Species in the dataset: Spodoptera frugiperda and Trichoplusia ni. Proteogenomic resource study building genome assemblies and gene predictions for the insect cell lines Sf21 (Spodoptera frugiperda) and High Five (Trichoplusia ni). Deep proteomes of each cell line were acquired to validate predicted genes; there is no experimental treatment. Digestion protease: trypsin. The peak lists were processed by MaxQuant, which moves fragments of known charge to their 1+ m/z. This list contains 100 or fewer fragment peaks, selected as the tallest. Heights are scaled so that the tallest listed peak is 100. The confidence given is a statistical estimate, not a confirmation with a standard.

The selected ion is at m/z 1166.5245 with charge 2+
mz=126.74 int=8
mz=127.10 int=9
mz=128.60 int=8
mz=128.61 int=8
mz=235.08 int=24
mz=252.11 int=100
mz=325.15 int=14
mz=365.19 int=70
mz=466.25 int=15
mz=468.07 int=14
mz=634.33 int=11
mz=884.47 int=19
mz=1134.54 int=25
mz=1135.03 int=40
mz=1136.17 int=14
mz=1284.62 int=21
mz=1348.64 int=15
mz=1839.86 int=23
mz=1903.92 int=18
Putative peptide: NHLTAM(+15.99)NWGVEDTSGGM(+15.99)PLNR
Probability correct: 60%
Also possible: something else (confidence 40%)
Measured neutral mass: 2331.034 Da
Fragment ions: 1348.64 -> y13, 252.11 -> b2, 365.19 -> b3, 466.25 -> b4, 1284.62 -> y13-CH4SO, 235.08 -> b2-NH3